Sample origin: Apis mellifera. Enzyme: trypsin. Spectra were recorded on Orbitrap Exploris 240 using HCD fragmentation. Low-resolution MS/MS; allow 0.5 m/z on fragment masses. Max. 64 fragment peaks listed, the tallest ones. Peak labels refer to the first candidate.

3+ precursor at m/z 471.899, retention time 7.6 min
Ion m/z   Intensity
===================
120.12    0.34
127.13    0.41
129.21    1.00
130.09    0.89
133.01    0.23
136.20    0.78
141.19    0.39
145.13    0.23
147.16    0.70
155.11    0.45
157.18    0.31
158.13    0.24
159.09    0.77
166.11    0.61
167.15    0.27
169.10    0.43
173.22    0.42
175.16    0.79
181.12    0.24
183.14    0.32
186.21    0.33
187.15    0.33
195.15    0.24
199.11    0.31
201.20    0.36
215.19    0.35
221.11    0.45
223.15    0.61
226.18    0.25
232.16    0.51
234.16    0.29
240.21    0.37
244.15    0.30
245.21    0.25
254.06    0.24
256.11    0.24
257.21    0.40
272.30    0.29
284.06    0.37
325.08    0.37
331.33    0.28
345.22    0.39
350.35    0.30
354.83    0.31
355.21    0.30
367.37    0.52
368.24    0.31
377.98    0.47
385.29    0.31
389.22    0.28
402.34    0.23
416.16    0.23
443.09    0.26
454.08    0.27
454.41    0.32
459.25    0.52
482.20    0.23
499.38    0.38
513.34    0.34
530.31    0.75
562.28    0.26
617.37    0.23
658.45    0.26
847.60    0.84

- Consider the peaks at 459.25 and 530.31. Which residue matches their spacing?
  Spacing 71.06 -> alanine (A), residue mass 71.04.

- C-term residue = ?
  Arginine (R).

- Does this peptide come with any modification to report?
  No modifications to list.

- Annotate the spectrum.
  175.16 is y1, 232.16 is y2, 257.21 is b3, 345.22 is y3, 385.29 is b4, 459.25 is y4, 513.34 is b5, 530.31 is y5, 658.45 is y6

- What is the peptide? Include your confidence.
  {"QAGQQDQQANIGR": "almost certain"}

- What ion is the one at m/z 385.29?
  The ion at m/z 385.29 is b4, corresponding to the first 4 residues (QAGQ), charge 1+.

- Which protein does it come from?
  Hexamerin 110 (Hex110, A0A7M6UMR7), residues 260 to 272.

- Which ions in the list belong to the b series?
  b3, b4 and b5.

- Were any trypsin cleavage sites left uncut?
  Missed sites: 0.